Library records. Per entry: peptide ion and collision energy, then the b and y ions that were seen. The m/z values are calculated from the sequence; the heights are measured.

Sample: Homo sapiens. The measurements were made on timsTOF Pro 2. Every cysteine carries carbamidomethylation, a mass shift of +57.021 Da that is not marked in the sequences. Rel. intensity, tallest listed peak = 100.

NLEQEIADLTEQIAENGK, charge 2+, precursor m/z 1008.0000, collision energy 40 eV
447.220 99 [y4]; 485.235 100 [b4]; 518.257 74 [y5]; 614.278 100 [b5]; 631.341 59 [y6];
727.362 74 [b6]; 759.400 70 [y7]; 798.399 28 [b7]; 888.442 26 [y8]; 913.426 72 [b8];
989.490 83 [y9]; 1026.510 53 [b9]; 1102.574 33 [y10]; 1127.558 36 [b10]; 1217.601 72 [y11];
1256.600 34 [b11]; 1288.638 68 [y12]; 1384.659 53 [b12]; 1401.722 33 [y13]; 1530.765 16 [y14]

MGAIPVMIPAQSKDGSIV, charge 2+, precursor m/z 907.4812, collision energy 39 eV
373.190 58 [b4]; 569.312 51 [b6]; 700.352 57 [b7]; 705.378 37 [y7]; 813.436 19 [b8];
904.473 59 [y9]; 910.489 20 [b9]; 1001.526 80 [y10]; 1245.651 100 [y12]; 1441.772 19 [y14]

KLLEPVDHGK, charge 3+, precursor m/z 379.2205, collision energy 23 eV
326.674 52 [y6²⁺]; 341.193 49 [y3]; 355.270 40 [b3]; 456.220 49 [y4]; 484.313 28 [b4];
555.289 32 [y5]; 581.366 43 [b5]; 652.341 17 [y6]; 781.384 33 [y7]; 894.468 100 [y8]